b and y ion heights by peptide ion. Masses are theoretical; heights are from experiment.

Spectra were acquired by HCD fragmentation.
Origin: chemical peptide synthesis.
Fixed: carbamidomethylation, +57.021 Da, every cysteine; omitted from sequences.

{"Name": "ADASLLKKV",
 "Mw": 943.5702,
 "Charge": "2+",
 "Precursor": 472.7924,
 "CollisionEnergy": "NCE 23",
 "ions": [[118.0863, 8, "y_1"], [187.0713, 29, "b_2"], [246.1812, 19, "y_2"], [258.1085, 16, "b_3"], [344.2418, 4, "y_6^2+"], [345.1405, 8, "b_4"], [374.2762, 12, "y_3"], [379.7604, 100, "y_7^2+"], [414.2529, 13, "b_8^2+"], [437.2738, 26, "y_8^2+"], [458.2245, 7, "b_5"], [487.3603, 19, "y_4"], [571.3086, 10, "b_6"], [600.4443, 17, "y_5"], [687.4763, 32, "y_6"], [699.4036, 5, "b_7"], [758.5134, 29, "y_7"], [827.4985, 14, "b_8"]]}

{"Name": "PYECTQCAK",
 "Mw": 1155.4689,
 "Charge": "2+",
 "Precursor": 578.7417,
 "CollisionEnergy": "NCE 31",
 "ions": [[147.1128, 19, "y_1"], [218.1499, 5, "y_2"], [261.1234, 42, "b_2"], [378.1806, 18, "y_3"], [390.1660, 21, "b_3"], [506.2391, 15, "y_4"], [530.2153, 15, "y_8^2+"], [607.2868, 14, "y_5"], [767.3174, 43, "y_6"], [896.3600, 100, "y_7"], [1059.4233, 74, "y_8"]]}

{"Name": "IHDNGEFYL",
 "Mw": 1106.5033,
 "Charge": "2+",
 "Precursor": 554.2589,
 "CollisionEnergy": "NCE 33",
 "ions": [[132.1019, 52, "y_1"], [251.1503, 25, "b_2"], [295.1652, 49, "y_2"], [333.6457, 4, "b_6^2+"], [366.1772, 14, "b_3"], [480.2201, 9, "b_4"], [537.2416, 11, "b_5"], [666.2842, 98, "b_6"], [813.3526, 100, "b_7"], [976.4159, 17, "b_8"]]}

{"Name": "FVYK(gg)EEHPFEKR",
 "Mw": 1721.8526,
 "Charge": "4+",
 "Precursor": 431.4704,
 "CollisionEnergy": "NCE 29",
 "ions": [[175.1190, 28, "y_1"], [247.1441, 22, "b_2"], [303.2139, 28, "y_2"], [338.6925, 100, "y_5^2+"], [407.2219, 17, "y_6^2+"], [471.7432, 7, "y_7^2+"], [492.9125, 49, "y_10^3+"], [536.2645, 40, "y_8^2+"], [579.3250, 27, "y_4"], [657.3335, 31, "y_9^2+"], [676.3777, 77, "y_5"], [738.8651, 15, "y_10^2+"], [813.4366, 9, "y_6"], [942.4792, 5, "y_7"], [1071.5217, 5, "y_8"]]}

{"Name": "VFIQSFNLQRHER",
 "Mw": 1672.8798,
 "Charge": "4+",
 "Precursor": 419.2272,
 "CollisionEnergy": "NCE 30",
 "ions": [[175.1190, 36, "y_1"], [247.1441, 30, "b_2"], [299.1644, 3, "y_4^2+"], [360.2282, 5, "b_3"], [363.1937, 8, "y_5^2+"], [419.7357, 38, "y_6^2+"], [441.2205, 9, "y_3"], [476.7572, 71, "y_7^2+"], [550.2914, 27, "y_8^2+"], [593.8074, 97, "y_9^2+"], [657.8367, 100, "y_10^2+"], [714.3787, 10, "y_11^2+"]]}

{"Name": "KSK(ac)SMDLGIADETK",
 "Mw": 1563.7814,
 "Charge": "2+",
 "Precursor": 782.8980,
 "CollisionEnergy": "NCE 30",
 "ions": [[147.1128, 45, "y_1"], [248.1605, 86, "y_2"], [377.2031, 40, "y_3"], [386.2398, 22, "b_3"], [445.2260, 5, "b_8^2+"], [492.2300, 39, "y_4"], [563.2672, 72, "y_5"], [594.8001, 6, "b_11^2+"], [604.3123, 20, "b_5"], [675.3345, 23, "y_12^2+"], [676.3512, 9, "y_6"], [709.8452, 8, "b_13^2+"], [719.3392, 52, "b_6"], [733.3727, 80, "y_7"], [832.4233, 31, "b_7"], [846.4567, 72, "y_8"], [889.4448, 43, "b_8"], [961.4836, 39, "y_9"], [1002.5289, 47, "b_9"], [1073.5659, 23, "b_10"], [1092.5242, 36, "y_10"], [1179.5562, 100, "y_11"], [1188.5929, 54, "b_11"], [1317.6355, 41, "b_12"], [1349.6617, 31, "y_12"], [1418.6832, 23, "b_13"], [1436.6937, 77, "y_13"]]}

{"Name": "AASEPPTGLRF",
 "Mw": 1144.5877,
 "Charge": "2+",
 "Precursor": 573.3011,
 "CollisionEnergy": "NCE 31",
 "ions": [[143.0815, 13, "b_2"], [166.0863, 2, "y_1"], [230.1135, 10, "b_3"], [322.1874, 2, "y_2"], [345.7003, 12, "y_6^2+"], [359.1561, 2, "b_4"], [394.2267, 87, "y_7^2+"], [492.2929, 3, "y_4"], [593.3406, 6, "y_5"], [690.3933, 36, "y_6"], [787.4461, 100, "y_7"], [916.4887, 5, "y_8"], [1003.5208, 11, "y_9"]]}

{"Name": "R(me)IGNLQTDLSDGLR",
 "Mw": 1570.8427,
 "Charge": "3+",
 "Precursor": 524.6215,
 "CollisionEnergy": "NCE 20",
 "ions": [[175.1190, 2, "y_1"], [284.2081, 2, "b_2"], [284.6819, 45, "b_5^2+"], [330.6874, 7, "y_6^2+"], [345.2245, 12, "y_3"], [348.7112, 33, "b_6^2+"], [388.2009, 3, "y_7^2+"], [399.2350, 32, "b_7^2+"], [438.7247, 21, "y_8^2+"], [455.2725, 61, "b_4"], [456.7485, 29, "b_8^2+"], [460.2514, 29, "y_4"], [502.7540, 6, "y_9^2+"], [547.2834, 95, "y_5"], [556.8066, 7, "b_10^2+"], [559.2960, 5, "y_10^2+"], [568.3566, 41, "b_5"], [614.3200, 2, "b_11^2+"], [642.8307, 2, "b_12^2+"], [660.3675, 42, "y_6"], [696.4152, 41, "b_6"], [775.3945, 50, "y_7"], [797.4628, 6, "b_7"], [876.4421, 100, "y_8"], [912.4897, 24, "b_8"], [1004.5007, 6, "y_9"]]}

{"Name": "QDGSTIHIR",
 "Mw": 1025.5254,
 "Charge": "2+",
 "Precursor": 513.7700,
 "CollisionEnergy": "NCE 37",
 "ions": [[175.1190, 23, "y_1"], [244.0928, 11, "b_2"], [288.2030, 7, "y_2"], [392.2272, 13, "y_7^2+"], [425.2619, 27, "y_3"], [538.3460, 12, "y_4"], [639.3937, 14, "y_5"], [726.4257, 24, "y_6"], [783.4471, 100, "y_7"]]}

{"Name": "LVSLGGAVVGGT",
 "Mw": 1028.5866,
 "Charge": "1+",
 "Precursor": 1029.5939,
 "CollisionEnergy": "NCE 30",
 "ions": [[213.1598, 18, "b_2"], [300.1918, 18, "b_3"], [333.1768, 16, "y_4"], [470.2973, 9, "b_5"], [598.3559, 100, "b_7"], [697.4243, 60, "b_8"], [796.4927, 12, "b_9"], [817.4414, 8, "y_10"]]}

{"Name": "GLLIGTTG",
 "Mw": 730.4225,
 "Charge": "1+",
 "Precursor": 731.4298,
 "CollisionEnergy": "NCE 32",
 "ions": [[171.1128, 19, "b_2"], [177.0870, 10, "y_2"], [278.1347, 4, "y_3"], [284.1969, 100, "b_3"], [335.1561, 2, "y_4"], [397.2809, 4, "b_4"], [448.2402, 8, "y_5"], [454.3024, 3, "b_5"], [555.3501, 2, "b_6"], [561.3243, 2, "y_6"]]}

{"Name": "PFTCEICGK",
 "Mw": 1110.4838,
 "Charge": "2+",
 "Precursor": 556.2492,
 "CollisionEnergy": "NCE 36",
 "ions": [[147.1128, 9, "y_1"], [204.1343, 24, "y_2"], [245.1284, 35, "b_2"], [346.1761, 8, "b_3"], [364.1649, 100, "y_3"], [383.6648, 3, "y_6^2+"], [434.1886, 2, "y_7^2+"], [477.2490, 32, "y_4"], [506.2068, 4, "b_4"], [606.2916, 20, "y_5"], [635.2494, 11, "b_5"], [748.3334, 4, "b_6"], [766.3222, 30, "y_6"], [867.3699, 60, "y_7"], [1014.4383, 32, "y_8"]]}

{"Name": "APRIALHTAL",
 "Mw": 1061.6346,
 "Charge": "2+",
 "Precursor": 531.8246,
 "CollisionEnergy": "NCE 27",
 "ions": [[132.1019, 2, "y_1"], [203.1390, 5, "y_2"], [304.1867, 8, "y_3"], [325.1983, 2, "b_3"], [380.2348, 59, "b_7^2+"], [430.7587, 100, "b_8^2+"], [441.2456, 8, "y_4"], [466.2773, 60, "b_9^2+"], [496.3060, 2, "y_9^2+"], [509.3195, 6, "b_5"], [554.3297, 1, "y_5"], [622.4035, 33, "b_6"], [759.4624, 33, "b_7"], [860.5101, 2, "b_8"]]}

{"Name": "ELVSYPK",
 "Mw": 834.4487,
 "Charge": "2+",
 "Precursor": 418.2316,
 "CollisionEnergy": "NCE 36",
 "ions": [[147.1128, 13, "y_1"], [243.1339, 3, "b_2"], [244.1656, 100, "y_2"], [407.2289, 10, "y_3"], [494.2609, 17, "y_4"], [593.3293, 9, "y_5"]]}